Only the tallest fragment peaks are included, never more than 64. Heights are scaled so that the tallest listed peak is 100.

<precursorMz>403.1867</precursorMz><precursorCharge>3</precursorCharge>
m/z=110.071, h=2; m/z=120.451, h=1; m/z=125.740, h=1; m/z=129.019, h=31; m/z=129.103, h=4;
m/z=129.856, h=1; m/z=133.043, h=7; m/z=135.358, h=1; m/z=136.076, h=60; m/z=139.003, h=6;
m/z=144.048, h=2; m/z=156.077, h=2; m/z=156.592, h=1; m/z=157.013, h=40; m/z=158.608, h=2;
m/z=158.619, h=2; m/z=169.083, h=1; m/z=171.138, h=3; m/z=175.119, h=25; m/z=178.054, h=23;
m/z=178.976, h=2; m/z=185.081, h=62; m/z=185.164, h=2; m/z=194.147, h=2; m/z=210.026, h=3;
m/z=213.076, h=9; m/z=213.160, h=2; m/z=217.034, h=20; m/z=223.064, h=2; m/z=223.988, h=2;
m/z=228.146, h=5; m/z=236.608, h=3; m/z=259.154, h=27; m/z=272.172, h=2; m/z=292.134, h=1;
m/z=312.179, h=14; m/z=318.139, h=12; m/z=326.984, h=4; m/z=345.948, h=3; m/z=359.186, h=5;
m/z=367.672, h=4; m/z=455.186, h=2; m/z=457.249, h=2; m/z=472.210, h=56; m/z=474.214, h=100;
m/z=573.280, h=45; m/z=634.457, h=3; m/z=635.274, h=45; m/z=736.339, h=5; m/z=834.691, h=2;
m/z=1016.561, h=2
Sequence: RAMDVYC(cam)HR
Confidence: 99%
PTMs: carbamidomethylation on C7 | Calculated monoisotopic mass: 1206.5386 Da | Precursor error: -0.3 ppm | Explained intensity: 59% | Backbone bonds with an ion: 7 of 8 | Organism: Escherichia coli | Order not shown by the fragments: R1-A2
Peak labels: 474.214 -> b4; 136.076 -> Y immonium; 472.210 -> y3; 635.274 -> y4; 573.280 -> b5; 175.119 -> y1; 312.179 -> y2; 318.139 -> y4++; 133.043 -> C(cam) immonium; 736.339 -> b6; 228.146 -> b2; 359.186 -> b3; 367.672 -> y5++; 236.608 -> y3++; 110.071 -> H immonium; 455.186 -> y3-NH3; 156.592 -> y2++

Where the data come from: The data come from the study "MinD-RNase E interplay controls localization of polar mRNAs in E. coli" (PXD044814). The biological material was derived from Escherichia coli. The sample: strain: chi1488 (minicell-producing); material: minicells (cell poles); extract: anti-GFP pull-down of MS2-GFP-bound RNA, on-bead tryptic digest. The protease used was trypsin. Tandem mass spectra were obtained on Q Exactive Plus. These are deconvoluted peaks, so an ion of higher charge, the precursor included, can appear at its 1+ m/z.